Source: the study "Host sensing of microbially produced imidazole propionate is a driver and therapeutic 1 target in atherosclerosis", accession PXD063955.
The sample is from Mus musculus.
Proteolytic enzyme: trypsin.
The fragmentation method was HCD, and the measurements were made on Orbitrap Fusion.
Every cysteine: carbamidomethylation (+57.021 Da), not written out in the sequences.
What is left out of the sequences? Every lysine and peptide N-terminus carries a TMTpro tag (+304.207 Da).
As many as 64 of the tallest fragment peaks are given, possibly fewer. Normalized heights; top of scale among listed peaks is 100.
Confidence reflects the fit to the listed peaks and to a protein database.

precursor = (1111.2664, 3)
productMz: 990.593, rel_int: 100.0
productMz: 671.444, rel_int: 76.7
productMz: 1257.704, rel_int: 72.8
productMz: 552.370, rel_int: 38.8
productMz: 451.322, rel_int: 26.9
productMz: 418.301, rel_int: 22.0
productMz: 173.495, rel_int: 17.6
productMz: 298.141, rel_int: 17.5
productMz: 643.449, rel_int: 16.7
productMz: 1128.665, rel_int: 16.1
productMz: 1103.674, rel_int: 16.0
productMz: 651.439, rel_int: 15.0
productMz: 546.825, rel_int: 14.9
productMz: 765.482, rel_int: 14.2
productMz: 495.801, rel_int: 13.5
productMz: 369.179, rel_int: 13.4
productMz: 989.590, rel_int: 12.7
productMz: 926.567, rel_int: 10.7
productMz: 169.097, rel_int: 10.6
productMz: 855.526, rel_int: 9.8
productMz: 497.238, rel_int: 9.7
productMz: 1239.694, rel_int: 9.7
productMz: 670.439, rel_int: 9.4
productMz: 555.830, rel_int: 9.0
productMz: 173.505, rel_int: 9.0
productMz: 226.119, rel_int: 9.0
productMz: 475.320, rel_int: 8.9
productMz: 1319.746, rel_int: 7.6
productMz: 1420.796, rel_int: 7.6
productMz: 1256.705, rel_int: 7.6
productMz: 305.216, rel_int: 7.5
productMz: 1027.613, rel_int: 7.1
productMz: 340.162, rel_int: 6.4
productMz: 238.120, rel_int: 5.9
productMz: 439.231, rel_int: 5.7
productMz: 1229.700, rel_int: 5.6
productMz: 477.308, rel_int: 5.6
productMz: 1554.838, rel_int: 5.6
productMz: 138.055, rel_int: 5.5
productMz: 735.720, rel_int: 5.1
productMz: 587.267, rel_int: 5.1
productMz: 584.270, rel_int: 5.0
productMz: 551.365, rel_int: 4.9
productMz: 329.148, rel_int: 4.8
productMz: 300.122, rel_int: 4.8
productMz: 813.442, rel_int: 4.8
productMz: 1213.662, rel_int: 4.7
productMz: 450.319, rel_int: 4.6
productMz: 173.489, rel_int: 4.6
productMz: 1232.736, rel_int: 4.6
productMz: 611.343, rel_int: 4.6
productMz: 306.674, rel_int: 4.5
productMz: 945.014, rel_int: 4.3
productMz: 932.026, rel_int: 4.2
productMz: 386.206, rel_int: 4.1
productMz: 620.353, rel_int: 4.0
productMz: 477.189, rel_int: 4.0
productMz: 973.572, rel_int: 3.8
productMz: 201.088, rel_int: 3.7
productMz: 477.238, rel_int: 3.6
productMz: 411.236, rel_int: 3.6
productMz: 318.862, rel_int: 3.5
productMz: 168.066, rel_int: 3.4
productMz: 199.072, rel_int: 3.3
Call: LGPVPSATTEPAEAQSATSELPQNVTK, 0.99
Mods: only the fixed ones
Elemental formula: C132[13C]14H241N33[15N]4O50
Cleavages seen: 17 of 26
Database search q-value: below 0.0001
Protein match: RNA-binding protein 26 (Rbm26, Q6NZN0)
Measured neutral mass: 3330.777 Da
Peaks accounted for: 169.097 = internal PA, 201.088 = internal AE, 226.119 = internal PQ, 298.141 = internal EPA, 305.216 = intact tag, 329.148 = internal EAQ, 340.162 = internal PQN, 369.179 = internal PAEA, 418.301 = b_1, 439.231 = internal PQNV, 451.322 = y_1, 475.320 = b_2, 495.801 = y_6²⁺, 497.238 = internal PAEAQ, 552.370 = y_2, 584.270 = internal PAEAQS, 587.267 = internal PSATTE, 643.449 = a_4, 651.439 = y_3, 671.444 = b_4, 765.482 = y_4, 855.526 = b_6, 926.567 = b_7, 973.572 = y_6-NH3, 990.593 = y_6, 1027.613 = b_8, 1103.674 = y_7, 1128.665 = b_9, 1239.694 = b_10-H2O, 1257.704 = b_10, 1319.746 = y_9, 1420.796 = y_10, 1554.838 = b_13